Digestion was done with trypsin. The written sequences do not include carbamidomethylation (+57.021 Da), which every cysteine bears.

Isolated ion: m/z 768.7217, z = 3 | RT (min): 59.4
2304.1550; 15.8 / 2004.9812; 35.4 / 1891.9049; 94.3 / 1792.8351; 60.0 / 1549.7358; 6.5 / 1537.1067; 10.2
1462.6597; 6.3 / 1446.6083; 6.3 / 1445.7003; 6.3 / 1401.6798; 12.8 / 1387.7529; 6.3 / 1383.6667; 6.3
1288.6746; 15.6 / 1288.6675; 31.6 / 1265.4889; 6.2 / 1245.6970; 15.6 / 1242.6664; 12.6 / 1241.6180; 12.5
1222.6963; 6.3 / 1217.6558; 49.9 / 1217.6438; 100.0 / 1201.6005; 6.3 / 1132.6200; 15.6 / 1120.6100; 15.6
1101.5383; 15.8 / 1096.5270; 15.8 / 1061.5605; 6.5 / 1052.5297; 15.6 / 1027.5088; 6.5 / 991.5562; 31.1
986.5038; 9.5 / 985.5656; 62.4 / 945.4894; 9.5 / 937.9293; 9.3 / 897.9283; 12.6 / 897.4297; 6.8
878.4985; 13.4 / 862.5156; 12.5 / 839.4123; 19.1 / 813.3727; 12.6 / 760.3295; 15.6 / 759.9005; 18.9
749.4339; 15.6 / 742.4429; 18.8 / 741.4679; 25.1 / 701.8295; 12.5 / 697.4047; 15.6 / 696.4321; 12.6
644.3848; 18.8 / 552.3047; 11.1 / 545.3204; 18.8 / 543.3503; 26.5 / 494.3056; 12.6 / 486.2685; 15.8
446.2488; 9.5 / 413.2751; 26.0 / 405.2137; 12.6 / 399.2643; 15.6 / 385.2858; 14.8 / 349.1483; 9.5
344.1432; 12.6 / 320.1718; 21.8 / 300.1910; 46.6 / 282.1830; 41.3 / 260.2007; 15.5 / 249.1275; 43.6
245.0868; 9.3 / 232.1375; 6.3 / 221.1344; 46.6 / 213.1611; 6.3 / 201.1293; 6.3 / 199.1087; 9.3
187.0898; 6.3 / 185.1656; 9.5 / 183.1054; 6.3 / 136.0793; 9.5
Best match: LSVLVDEFCSEFHPTPSVLK
Assignment confidence: 0.90
PTMs: only the fixed ones; Precursor error: -3.3 ppm; Intensity explained: 32%; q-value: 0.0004
Peak annotations:
* 260.2007 = y2
* 282.1830 = b3-H2O
* 300.1910 = b3
* 399.2643 = int SVLV
* 413.2751 = b4
* 543.3503 = y5
* 839.4123 = y14 2+
* 878.4985 = y8
* 937.9293 = y16-NH3 2+
* 1052.5297 = y18 2+
* 1383.6667 = y12-H2O
* 1401.6798 = y12
* 1792.8351 = y15
* 1891.9049 = y16
* 2004.9812 = y17
* 2304.1550 = p